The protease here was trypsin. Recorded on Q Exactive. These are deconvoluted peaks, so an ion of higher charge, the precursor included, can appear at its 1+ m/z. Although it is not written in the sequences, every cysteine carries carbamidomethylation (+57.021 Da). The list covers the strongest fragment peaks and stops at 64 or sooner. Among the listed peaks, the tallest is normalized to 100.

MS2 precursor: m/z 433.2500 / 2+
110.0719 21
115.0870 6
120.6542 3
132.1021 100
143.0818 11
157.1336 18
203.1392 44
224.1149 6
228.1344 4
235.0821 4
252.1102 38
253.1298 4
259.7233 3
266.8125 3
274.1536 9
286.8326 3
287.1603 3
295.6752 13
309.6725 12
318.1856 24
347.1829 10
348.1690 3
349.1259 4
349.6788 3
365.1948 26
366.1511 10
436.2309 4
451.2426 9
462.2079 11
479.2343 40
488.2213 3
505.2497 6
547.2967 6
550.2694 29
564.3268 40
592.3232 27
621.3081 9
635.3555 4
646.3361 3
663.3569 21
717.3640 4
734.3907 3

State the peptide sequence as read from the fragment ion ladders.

The precursor at m/z 433.2500 with charge 2+ has a neutral mass of 864.485 Da.

b series (read from the N-terminus; start 1.007, a proton):
b2 228.1344: +227.1271 = a gap (could be A + R, or L/I + N, or Q + V, in either order)
b3 365.1948: +137.0604 = H
b4 479.2343: +114.0395 = N
b5 592.3232: +113.0889 = L/I
b6 663.3569: +71.0337 = A
b7 734.3907: +71.0338 = A
Spacing between the final b ion and MH+ minus water: 113.09 = L/I

Reading, N- to C-terminus: <gap 227.1271>HNLAAL (unresolved stretches are given as masses). Leu and Ile weigh the same, so both are written L.

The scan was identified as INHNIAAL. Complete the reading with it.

- IN: calculated 227.127, observed 227.1271
Total: 864.482 Da calculated, 864.485 Da from the precursor.

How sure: confident, 99%
Labelled peaks: 132.1021 is y1 | 203.1392 is y2 | 228.1344 is b2 | 365.1948 is b3 | 479.2343 is b4 | 592.3232 is b5 | 663.3569 is b6 | 734.3907 is b7 | 347.1829 is b3-18 | 348.1690 is b3-17 | 462.2079 is b4-17 | 646.3361 is b6-17 | 717.3640 is b7-17 | 451.2426 is a4 | 564.3268 is a5 | 115.0870 is internal-AA-28 | 143.0818 is internal-AA | 224.1149 is internal-NH-28 | 252.1102 is internal-NH | 366.1511 is internal-NHN | 436.2309 is internal-HNIA | 110.0719 is imm H